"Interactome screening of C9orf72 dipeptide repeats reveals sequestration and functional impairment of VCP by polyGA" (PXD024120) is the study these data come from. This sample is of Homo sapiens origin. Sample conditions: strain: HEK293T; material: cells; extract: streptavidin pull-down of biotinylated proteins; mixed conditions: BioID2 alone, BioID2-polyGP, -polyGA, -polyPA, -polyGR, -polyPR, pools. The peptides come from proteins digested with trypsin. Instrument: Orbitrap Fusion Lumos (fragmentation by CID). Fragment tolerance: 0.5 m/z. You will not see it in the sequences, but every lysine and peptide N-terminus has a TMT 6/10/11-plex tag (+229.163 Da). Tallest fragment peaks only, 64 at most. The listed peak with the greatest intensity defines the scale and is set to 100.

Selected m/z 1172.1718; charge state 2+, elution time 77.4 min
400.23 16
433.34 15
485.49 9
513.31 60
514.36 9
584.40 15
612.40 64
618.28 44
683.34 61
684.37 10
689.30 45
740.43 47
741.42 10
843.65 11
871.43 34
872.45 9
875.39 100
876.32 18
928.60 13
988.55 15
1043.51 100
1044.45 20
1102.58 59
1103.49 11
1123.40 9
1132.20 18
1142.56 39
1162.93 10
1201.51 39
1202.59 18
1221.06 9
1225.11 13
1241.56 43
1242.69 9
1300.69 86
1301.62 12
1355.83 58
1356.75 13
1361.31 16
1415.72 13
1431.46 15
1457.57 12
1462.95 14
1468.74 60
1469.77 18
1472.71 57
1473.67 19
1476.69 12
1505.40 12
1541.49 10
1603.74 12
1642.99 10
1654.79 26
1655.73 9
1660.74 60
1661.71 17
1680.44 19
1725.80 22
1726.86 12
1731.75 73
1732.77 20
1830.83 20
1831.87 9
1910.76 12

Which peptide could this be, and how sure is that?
{"GLLVAGMGDVVNIWAGQGK": "99%"}

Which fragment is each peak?
400.23: b(2), 433.34: y(2), 513.31: b(3), 514.36: b(3)+i, 584.40: a(4), 612.40: b(4), 618.28: y(4), 683.34: b(5), 684.37: b(5)+i, 689.30: y(5), 740.43: b(6), 741.42: b(6)+i, 871.43: b(7), 872.45: b(7)+i, 875.39: y(6), 876.32: y(6)+i, 928.60: b(8), 988.55: y(7), 1043.51: b(9), 1044.45: b(9)+i, 1102.58: y(8), 1103.49: y(8)+i, 1142.56: b(10), 1162.93: prec-H2O^2, 1201.51: y(9), 1202.59: y(9)+i, 1241.56: b(11), 1242.69: b(11)+i, 1300.69: y(10), 1301.62: y(10)+i, 1355.83: b(12), 1356.75: b(12)+i, 1415.72: y(11), 1468.74: b(13), 1469.77: b(13)+i, 1472.71: y(12), 1473.67: y(12)+i, 1603.74: y(13), 1654.79: b(14), 1655.73: b(14)+i, 1660.74: y(14), 1661.71: y(14)+i, 1725.80: b(15), 1726.86: b(15)+i, 1731.75: y(15), 1732.77: y(15)+i, 1830.83: y(16), 1831.87: y(16)+i

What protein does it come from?
WD repeat-containing protein 46 (WDR46, O15213), residues 413 to 431.

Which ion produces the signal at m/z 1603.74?
m/z 1603.74, ion y(13), the last 13 residues (MGDVVNIWAGQGK), charge 1+.